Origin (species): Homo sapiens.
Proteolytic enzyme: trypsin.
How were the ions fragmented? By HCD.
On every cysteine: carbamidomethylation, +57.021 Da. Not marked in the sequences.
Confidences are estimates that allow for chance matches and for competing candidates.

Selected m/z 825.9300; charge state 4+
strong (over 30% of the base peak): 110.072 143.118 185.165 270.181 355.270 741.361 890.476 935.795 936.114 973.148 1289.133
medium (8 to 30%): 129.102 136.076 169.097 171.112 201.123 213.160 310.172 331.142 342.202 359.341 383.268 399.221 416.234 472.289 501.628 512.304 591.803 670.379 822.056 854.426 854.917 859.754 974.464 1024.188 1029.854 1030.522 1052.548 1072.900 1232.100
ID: LVGILDILDEENRLPQPSDQHFTSAVHQK picked at isotope +1
Probability: 0.40
Alternatives: LVGILDILDEENRLPQ(deam)PSDQHFTSAVHQK - 0.15; LVGILDILDEEN(deam)RLPQPSDQHFTSAVHQK - 0.05; something unlisted - 0.40
Measured neutral mass: 3299.691 Da (M+1 peak)
Peaks accounted for (best match): 591.803 (y10++) | 741.361 (y13++) | 1232.100 (y21++) | 973.148 (y25+++) | 1029.854 (y27+++) | 213.160 (b2) | 270.181 (b3) | 383.268 (b4) | 129.102 (y1-H2O) | 185.165 (a2) | 355.270 (a4) | 342.202 (internal ILD) | 399.221 (internal GILD) | 110.072 (H immonium)